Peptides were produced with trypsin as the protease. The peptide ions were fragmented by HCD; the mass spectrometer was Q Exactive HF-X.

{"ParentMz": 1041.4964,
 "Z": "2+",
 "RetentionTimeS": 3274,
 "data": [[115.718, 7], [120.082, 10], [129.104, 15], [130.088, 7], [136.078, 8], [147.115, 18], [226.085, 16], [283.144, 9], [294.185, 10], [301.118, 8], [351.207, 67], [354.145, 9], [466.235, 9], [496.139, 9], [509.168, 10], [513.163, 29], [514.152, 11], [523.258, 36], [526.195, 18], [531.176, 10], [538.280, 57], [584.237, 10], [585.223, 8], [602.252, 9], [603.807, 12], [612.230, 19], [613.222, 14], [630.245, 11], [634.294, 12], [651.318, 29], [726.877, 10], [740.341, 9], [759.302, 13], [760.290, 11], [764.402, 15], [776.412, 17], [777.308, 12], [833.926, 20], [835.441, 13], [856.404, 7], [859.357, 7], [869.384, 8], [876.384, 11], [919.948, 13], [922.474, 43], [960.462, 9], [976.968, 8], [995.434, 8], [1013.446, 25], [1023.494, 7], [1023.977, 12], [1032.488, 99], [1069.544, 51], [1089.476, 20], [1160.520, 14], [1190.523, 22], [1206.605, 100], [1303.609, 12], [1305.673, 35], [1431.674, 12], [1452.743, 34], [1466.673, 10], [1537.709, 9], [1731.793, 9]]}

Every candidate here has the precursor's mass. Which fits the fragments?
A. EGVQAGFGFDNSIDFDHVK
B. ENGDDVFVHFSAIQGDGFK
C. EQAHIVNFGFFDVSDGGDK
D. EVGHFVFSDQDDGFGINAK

It is B, ENGDDVFVHFSAIQGDGFK. Series b and y, matched ions: 3 for A, 28 for B, 2 for C and 2 for D.

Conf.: very high
Fragment annotation: y11 (1206.605) | prec-H2O++ (1032.488) | y3 (351.207) | y10 (1069.544) | y9 (922.474) | y5 (523.258) | y12 (1305.673) | y13 (1452.743) | b5-H2O (513.163) | y6 (651.318) | b9 (1013.446) | y15++ (833.926) | b6-H2O (612.230) | y1 (147.115) | y14++ (776.412) | b2-H2O (226.085) | y1-H2O (129.104) | y7 (764.402) | b6-NH3 (613.222) | b10 (1160.520) | y8 (835.441) | y17++ (919.948) | b7-H2O (759.302) | y6-NH3 (634.294) | b7 (777.308) | b13 (1431.674) | y11++ (603.807) | b8 (876.384) | b5-NH3 (514.152) | b6 (630.245) | b7-NH3 (760.290) | immonium F (120.082) | b5 (531.176) | y2 (294.185) | y13++ (726.877) | a6 (602.252) | y4 (466.235) | b16 (1731.793) | y18++ (976.968) | b3 (301.118) | b9-H2O (995.434) | y1-NH3 (130.088) | b8-NH3 (859.357)